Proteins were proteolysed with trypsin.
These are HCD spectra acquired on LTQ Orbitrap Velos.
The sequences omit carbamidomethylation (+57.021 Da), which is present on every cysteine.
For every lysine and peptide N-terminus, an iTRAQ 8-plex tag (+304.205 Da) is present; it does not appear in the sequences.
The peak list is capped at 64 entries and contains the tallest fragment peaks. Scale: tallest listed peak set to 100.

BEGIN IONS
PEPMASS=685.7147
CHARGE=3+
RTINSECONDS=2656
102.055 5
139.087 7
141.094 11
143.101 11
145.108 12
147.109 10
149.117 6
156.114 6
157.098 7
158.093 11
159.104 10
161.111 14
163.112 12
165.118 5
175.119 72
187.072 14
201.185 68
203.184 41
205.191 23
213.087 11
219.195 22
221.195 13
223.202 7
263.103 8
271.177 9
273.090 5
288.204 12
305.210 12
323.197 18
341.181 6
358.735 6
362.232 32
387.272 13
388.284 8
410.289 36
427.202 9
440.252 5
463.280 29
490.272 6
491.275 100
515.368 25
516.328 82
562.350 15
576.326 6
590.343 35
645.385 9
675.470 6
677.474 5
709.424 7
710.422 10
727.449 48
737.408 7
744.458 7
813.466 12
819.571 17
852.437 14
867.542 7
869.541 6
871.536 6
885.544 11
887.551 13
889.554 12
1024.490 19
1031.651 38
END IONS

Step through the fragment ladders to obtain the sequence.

From precursor m/z 685.7147 and charge 3+, the neutral mass comes to 2054.122 Da.

Reading from the C-terminal end, the y series starts at water plus a proton (19.018):
y1 175.119: +156.101 = R
y2 288.204: +113.085 = L/I
y3 387.272: +99.068 = V
y4 819.571: +432.299 = K(+304.21)
y6 1031.651: +212.080 = a gap consistent with D + P
MH+ - last y ion: 1023.48 = residues left unassigned

The b series is read from the N-terminus and starts from a proton (1.007):
b1 362.232: +361.225 = G with the terminal +304.21
b2 491.275: +129.043 = E
b3 590.343: +99.068 = V
b4 737.408: +147.065 = F
b5 852.437: +115.029 = D
b7 1024.490: +172.053 = a gap consistent with D + G

That gives GEVFD[172.053][212.080]KVLR; these steps do not settle the rest. Leu and Ile weigh the same, so both are written L.

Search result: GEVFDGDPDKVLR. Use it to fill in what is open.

172.053: GD, 172.048 by calculation
212.080: PD, 212.080 by calculation
Its calculated mass is 2054.126 Da, and the precursor gives 2054.122.

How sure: 99%
Identified fragments: b2+ 491.275, y6++ 516.328, y1+ 175.119, y6+ 1031.651, y4++ 410.289, b3+ 590.343, b1+ 362.232, a2+ 463.280, b7+ 1024.490, y4+ 819.571, a3+ 562.350, b5+ 852.437, y3+ 387.272, whole tag 305.210, y2+ 288.204, y1-NH3+ 158.093, internal DP 213.087, y2-NH3+ 271.177, internal PDK 645.385, internal FD 263.103, a4+ 709.424, b4+ 737.408, internal PDKV 744.458, imm(E) 102.055